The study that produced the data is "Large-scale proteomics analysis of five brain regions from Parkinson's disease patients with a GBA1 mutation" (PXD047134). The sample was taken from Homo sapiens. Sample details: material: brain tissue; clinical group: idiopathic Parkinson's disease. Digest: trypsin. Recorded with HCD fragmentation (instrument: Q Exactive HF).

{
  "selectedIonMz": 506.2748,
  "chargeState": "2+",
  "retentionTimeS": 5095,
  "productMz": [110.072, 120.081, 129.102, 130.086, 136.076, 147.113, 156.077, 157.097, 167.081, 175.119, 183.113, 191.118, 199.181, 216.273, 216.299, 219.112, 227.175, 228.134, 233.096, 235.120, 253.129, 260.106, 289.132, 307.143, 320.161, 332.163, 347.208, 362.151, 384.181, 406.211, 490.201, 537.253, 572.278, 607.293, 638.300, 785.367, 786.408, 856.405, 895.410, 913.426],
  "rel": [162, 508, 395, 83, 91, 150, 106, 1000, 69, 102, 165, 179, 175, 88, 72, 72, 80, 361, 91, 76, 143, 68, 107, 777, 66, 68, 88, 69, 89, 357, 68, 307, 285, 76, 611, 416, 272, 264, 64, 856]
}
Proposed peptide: KPWLAYPH - 0.40; other - 0.60
Observed mass: 1010.535 Da
Peak assignments:
156.077	y1 +H
253.129	y2 +P
786.408	y6
235.120	y2-H2O
110.072	immonium H
136.076	immonium Y